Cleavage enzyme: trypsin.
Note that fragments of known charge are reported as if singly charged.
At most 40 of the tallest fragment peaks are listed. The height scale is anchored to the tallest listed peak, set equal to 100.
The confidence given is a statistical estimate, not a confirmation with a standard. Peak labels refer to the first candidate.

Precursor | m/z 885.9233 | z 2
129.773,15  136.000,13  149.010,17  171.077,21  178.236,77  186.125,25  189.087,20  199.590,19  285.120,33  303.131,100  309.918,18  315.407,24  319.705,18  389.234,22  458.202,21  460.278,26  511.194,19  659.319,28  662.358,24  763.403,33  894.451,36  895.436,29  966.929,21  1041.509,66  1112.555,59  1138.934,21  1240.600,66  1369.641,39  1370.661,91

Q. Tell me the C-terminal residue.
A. Lysine (K)

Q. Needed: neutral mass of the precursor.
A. Neutral mass = 2 × (m/z − 1.00728) = 1769.832 Da.

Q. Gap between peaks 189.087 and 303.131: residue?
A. The residue mass of asparagine (N) is 114.043, which matches the gap of 114.044.

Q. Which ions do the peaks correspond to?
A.
303.131 → b3
1041.509 → y9
1240.600 → y11
1112.555 → y10
1369.641 → y12
894.451 → y8
763.403 → y7
285.120 → b3-H2O
460.278 → y4
662.358 → y6
389.234 → y3
171.077 → b2-H2O
189.087 → b2

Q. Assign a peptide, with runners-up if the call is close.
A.
* STNVEQAFMTMAAEIK (prob. 99%)

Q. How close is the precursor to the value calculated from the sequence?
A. Calc. m/z 885.9237, error -0.4 ppm.

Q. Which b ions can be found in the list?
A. b2 and b3.

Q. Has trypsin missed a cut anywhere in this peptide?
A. There are none.